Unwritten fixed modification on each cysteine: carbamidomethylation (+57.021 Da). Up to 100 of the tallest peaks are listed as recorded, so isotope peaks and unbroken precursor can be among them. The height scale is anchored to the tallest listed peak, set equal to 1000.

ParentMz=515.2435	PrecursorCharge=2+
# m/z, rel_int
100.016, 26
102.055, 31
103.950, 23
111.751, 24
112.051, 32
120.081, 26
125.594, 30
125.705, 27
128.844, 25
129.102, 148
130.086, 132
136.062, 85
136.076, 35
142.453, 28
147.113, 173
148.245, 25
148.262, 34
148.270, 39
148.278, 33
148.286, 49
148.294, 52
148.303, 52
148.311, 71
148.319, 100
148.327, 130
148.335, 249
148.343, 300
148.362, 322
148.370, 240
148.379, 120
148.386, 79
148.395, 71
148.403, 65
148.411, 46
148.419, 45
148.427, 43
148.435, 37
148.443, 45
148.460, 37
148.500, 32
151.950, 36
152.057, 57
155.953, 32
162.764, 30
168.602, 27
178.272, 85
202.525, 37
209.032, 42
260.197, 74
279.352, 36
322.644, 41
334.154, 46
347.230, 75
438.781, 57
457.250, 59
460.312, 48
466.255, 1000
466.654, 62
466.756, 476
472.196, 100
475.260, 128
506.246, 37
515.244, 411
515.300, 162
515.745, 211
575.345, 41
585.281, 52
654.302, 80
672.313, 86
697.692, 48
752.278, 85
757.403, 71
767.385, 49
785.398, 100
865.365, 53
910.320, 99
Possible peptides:
- RMS[+79.9663]DLSLK (prob. 0.99)
Elemental formula: C39H73N12O16PS
Calculated monoisotopic mass: 1028.4726 Da
Peak labels: 466.26 -> precursor-H3PO4^2+, 466.76 -> precursor-H3PO4^2+ isotope, 515.24 -> precursor^2+, 515.75 -> precursor^2+ isotope, 147.11 -> y1, 129.10 -> y1-H2O, 130.09 -> y1-NH3, 472.20 -> b4-H3PO4, 785.40 -> b7-H3PO4, 672.31 -> b6-H3PO4, 752.28 -> b6-H2O, 347.23 -> y3, 260.20 -> y2, 865.37 -> b7-H2O, 585.28 -> b5-H3PO4, 460.31 -> y4, 575.35 -> y5, 506.25 -> precursor-H2O^2+

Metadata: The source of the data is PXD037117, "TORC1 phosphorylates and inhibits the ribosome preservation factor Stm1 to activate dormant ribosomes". The study covers Saccharomyces cerevisiae and Homo sapiens. Measurements were performed with Orbitrap Fusion Lumos as the instrument.